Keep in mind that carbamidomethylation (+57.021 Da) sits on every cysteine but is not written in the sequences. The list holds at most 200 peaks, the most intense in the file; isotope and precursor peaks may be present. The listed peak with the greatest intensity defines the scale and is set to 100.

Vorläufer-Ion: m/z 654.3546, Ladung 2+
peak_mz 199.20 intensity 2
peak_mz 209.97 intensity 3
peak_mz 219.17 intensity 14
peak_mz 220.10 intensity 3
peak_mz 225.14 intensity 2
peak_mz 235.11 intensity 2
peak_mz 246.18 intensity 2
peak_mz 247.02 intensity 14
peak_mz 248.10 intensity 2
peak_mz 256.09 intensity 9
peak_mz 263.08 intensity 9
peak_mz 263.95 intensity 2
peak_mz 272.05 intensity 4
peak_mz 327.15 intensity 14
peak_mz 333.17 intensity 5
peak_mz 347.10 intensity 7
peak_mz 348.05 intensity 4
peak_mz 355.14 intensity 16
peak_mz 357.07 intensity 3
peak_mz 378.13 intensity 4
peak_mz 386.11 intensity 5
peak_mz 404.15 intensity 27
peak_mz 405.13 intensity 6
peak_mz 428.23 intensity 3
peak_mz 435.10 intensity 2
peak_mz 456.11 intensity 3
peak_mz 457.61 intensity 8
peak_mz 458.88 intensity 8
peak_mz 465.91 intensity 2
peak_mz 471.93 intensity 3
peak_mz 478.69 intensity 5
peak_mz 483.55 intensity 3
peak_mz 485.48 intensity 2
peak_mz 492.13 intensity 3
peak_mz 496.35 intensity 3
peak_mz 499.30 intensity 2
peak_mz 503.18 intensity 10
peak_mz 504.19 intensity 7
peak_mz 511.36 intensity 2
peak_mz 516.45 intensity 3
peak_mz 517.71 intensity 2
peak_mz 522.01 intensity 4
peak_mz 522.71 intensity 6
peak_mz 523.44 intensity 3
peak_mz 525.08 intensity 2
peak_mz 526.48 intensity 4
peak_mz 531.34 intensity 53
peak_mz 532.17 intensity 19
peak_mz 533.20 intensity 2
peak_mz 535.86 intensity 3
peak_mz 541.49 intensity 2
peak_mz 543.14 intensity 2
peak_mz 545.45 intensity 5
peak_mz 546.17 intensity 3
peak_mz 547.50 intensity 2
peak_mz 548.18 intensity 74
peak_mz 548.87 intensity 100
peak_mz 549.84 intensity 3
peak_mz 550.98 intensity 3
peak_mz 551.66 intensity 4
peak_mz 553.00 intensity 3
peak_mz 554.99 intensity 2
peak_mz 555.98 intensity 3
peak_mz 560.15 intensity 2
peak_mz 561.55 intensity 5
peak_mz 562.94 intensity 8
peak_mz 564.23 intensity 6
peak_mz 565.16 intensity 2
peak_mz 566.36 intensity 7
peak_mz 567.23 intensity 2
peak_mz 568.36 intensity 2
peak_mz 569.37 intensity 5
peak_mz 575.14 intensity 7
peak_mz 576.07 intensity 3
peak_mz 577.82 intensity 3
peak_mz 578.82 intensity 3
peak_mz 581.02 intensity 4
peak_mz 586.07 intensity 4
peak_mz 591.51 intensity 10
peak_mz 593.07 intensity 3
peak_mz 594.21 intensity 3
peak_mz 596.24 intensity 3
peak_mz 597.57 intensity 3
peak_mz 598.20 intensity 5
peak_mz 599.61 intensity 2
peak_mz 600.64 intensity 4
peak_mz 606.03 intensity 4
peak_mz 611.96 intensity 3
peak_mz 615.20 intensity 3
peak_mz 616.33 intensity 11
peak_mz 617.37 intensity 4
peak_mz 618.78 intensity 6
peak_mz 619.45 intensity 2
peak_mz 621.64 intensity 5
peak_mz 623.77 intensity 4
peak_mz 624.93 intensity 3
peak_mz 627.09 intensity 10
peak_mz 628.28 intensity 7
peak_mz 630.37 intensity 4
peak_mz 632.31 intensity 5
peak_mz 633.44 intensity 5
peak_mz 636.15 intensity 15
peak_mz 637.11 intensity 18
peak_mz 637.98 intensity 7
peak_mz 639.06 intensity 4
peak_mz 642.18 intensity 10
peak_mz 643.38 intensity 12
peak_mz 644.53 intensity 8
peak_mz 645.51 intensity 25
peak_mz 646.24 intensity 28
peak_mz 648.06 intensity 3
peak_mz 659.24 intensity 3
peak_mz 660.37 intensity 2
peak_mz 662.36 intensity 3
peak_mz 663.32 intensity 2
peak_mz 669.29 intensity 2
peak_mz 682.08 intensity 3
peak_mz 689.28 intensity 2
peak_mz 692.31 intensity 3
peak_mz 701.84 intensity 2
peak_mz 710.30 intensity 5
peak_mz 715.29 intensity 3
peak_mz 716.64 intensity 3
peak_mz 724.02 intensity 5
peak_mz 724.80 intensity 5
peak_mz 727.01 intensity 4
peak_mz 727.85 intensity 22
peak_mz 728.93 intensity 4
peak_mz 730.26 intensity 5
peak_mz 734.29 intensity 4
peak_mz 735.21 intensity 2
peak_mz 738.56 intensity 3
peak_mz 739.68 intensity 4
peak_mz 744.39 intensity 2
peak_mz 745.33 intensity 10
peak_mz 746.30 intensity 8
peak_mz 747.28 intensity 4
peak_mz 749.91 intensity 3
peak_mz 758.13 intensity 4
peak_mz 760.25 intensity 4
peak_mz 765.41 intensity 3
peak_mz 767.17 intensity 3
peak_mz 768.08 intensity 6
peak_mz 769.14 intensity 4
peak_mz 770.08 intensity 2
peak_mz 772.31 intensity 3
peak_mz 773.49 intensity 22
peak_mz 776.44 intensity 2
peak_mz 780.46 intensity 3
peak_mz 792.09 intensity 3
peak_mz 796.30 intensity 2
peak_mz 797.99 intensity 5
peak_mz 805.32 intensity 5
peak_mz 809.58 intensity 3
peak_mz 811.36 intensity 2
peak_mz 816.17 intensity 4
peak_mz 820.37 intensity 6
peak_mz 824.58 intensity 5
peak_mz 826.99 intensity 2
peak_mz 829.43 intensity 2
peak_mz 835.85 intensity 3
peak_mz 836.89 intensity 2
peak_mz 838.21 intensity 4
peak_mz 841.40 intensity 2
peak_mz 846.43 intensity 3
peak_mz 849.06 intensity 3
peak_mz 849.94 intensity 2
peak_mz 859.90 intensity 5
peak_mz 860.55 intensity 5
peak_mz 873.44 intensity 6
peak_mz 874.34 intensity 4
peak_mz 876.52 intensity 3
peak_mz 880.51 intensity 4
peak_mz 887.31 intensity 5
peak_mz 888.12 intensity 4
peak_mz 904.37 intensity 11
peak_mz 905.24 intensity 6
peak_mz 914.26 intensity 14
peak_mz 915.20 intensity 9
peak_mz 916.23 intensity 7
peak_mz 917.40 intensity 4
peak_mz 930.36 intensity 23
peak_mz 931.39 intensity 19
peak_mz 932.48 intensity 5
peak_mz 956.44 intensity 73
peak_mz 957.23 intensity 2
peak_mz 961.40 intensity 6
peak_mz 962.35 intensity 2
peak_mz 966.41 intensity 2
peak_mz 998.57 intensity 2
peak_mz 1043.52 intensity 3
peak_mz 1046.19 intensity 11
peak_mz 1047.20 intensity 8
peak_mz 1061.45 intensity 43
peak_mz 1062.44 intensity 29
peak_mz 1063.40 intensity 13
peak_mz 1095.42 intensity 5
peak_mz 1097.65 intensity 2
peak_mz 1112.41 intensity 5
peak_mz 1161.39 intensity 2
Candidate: FVMGQELVGTVK (99%)
Modifications: none
Calculated monoisotopic mass: 1306.6955 Da
Explained intensity: 25%
Cleavages seen: 9 of 11
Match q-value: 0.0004
Precursor neutral mass: 1306.695 Da
Stretches of unproven order: F1-V2, V11-K12
Peak annotations: 246.18 -> y2 +VK, 347.10 -> y3 +T, 404.15 -> y4 +G, 503.18 -> y5 +V, 616.33 -> y6 +L, 745.33 -> y7 +E, 873.44 -> y8 +Q, 930.36 -> y9 +G, 1061.45 -> y10 +M, 531.34 -> y10^2+, 247.02 -> b2 +FV, 378.13 -> b3 +M, 435.10 -> b4 +G, 692.31 -> b6 +QE, 805.32 -> b7 +L, 904.37 -> b8 +V, 961.40 -> b9 +G, 1062.44 -> b10 +T, 546.17 -> b5-NH3, 887.31 -> b8-NH3, 219.17 -> a2, 645.51 -> p-H2O^2+, 405.13 -> y4 iso1, 617.37 -> y6 iso1, 874.34 -> y8 iso1, 888.12 -> b8-NH3 iso1, 905.24 -> b8 iso1, 962.35 -> b9 iso1, 1063.40 -> b10 iso1

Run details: Proteins were subjected to digestion with trypsin. The technique used to fragment the peptides was CID. The fragment scans are low resolution (about ±0.5 m/z).